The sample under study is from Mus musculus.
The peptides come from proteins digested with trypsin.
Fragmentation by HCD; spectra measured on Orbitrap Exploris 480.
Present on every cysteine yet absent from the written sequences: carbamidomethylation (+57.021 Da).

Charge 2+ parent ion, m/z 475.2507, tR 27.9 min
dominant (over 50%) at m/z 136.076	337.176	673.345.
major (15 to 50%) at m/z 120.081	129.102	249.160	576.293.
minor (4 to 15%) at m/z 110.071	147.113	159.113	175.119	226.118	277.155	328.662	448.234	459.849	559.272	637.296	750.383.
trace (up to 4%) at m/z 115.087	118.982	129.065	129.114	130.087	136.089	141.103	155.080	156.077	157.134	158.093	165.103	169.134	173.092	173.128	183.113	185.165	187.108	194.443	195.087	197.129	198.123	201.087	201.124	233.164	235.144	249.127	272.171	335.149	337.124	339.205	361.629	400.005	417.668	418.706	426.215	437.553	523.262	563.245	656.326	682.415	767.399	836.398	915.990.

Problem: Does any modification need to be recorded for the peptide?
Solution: None to report.

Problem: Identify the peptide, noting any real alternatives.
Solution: LYPQICR - very strong

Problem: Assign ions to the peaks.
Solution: 673.345: y5; 337.176: y5++; 136.076: immonium Y; 249.160: a2; 576.293: y4; 448.234: y3; 226.118: int. PQ; 328.662: y5-NH3++; 175.119: y1; 277.155: b2; 335.149: y2; 198.123: int. PQ-CO; 418.706: y6++; 339.205: int. PQI; 129.114: immonium R; 158.093: y1-NH3

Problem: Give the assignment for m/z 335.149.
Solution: What appears at m/z 335.149 is y2, namely the last 2 residues (CR), charge 1+.

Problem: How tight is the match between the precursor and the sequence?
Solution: The theoretical m/z is 475.2498, which gives an error of +1.8 ppm.